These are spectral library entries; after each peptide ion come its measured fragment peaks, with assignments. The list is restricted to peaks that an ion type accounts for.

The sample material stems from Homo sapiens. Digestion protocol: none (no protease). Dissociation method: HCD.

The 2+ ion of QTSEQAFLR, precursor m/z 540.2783
120.080 6 imm. F
171.076 4 int(TS-H2O)
175.119 29 y1
189.087 7 int(TS)
199.071 10 int(SE-H2O)
202.119 8 a2
212.103 16 b2-H2O
213.087 5 b2-NH3
217.082 16 int(SE)
230.113 10 b2
288.203 16 y2
300.121 4 b3-NH3
327.128 5 int(SEQ-H2O)
345.142 5 int(SEQ)
428.178 6 b4-H2O
429.161 4 b4-NH3
435.272 27 y3
506.308 45 y4
531.272 100 prec-H2O++
617.342 15 y5-NH3
628.263 8 b6-NH3
634.369 50 y5
745.396 8 y6-H2O
763.410 22 y6
774.341 5 b7-H2O
832.425 5 y7-H2O
850.441 83 y7
951.491 21 y8
Estimated confidence: secure

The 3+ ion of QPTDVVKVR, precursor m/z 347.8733
158.093 4 y1-NH3
175.119 39 y1
187.108 18 int(DV-CO)
189.088 6 int(TD-CO)
193.132 5 y3-NH3++
199.072 3 int(TD-H2O)
201.645 3 y3++
208.108 13 b2-H2O
209.092 18 b2-NH3
215.103 5 int(DV)
217.082 18 int(TD)
228.171 4 int(VK)
251.180 8 y4++
257.161 4 y2-NH3
274.188 40 y2
300.714 13 y5++
305.188 7 y8+++
309.156 4 b3-H2O
314.134 4 int(PTD)
316.149 5 int(TDV)
341.869 8 prec-H2O+++
358.227 11 y6++
385.256 11 y3-NH3
399.747 4 y7-H2O++
402.283 100 y3
413.201 3 int(PTDV)
424.183 96 b4-H2O
457.279 3 y8++
484.328 7 y4-NH3
501.351 68 y4
523.251 26 b5-H2O
600.420 22 y5
715.446 15 y6
816.493 10 y7
Estimated confidence: secure

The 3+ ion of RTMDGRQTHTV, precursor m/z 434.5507
110.072 87 imm. H
219.133 35 y2
356.187 19 y3
389.201 24 b3
390.712 58 y7-H2O++
399.717 25 y7++
423.204 26 b7++
428.547 51 prec-H2O+++
464.731 17 b8-H2O++
473.729 16 b8++
504.223 100 b4
542.261 33 b9++
542.764 41 b9++ isotope
Estimated confidence: secure

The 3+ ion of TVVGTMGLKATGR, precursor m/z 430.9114
129.102 22 int(VG-CO)
157.097 7 int(VG)
158.093 11 y1-NH3
159.077 4 int(GT)
173.129 100 a2
175.119 58 y1
201.124 23 b2
240.135 4 int(VGT-H2O)
256.165 8 int(VVG)
258.146 9 int(VGT)
333.190 5 y3
351.716 7 y7++
404.225 16 y4
417.237 11 y8++
467.762 9 y9++
487.265 5 y10-H2O++
496.272 29 y10++
532.321 23 y5
536.799 8 y11-H2O++
545.805 28 y11++
645.404 8 y6
702.425 37 y7
833.468 14 y8
991.537 7 y10
Estimated confidence: secure